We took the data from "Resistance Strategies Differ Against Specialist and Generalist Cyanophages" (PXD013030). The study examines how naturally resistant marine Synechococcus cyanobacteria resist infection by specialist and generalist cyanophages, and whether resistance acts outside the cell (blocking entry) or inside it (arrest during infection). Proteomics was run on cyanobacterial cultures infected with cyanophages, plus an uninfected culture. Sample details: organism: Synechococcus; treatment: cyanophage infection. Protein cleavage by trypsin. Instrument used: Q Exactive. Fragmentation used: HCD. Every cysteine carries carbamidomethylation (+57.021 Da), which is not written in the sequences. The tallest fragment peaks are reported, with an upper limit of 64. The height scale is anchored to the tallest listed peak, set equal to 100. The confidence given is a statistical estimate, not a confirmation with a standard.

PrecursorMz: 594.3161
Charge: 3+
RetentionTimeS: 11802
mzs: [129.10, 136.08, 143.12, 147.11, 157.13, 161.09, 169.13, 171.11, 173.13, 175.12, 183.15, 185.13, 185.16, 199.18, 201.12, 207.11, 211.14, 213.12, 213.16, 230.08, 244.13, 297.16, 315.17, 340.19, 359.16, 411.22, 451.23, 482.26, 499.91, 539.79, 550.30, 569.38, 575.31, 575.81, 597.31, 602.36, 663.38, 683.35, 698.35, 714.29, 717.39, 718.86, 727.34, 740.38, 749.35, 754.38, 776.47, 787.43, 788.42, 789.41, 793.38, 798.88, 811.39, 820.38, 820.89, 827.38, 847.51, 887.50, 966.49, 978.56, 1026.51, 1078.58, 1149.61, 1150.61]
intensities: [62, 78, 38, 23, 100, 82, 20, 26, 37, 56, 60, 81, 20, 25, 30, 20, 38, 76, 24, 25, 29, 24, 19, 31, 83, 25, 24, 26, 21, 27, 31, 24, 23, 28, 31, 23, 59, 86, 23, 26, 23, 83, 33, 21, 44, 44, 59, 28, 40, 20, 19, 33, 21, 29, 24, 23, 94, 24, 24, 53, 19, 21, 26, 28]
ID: SGVDPEELKAPIEAALAA - very high, 99%
Elemental formula: C78H129N19O28
Calculated monoisotopic mass: 1779.9254 Da
Neutral mass: 1779.926 Da
Residues the ladder does not order: S1-V3, P5-E7, K9-A10, P11-E13
Peak identities: 161.09 is y2 | 244.13 is b3 | 340.19 is int(PIE) | 359.16 is b4 | 411.22 is int(APIE) | 683.35 is b13++ | 714.29 is b7 | 718.86 is b14++ | 754.38 is b15++ | 827.38 is b8 | 1026.51 is b10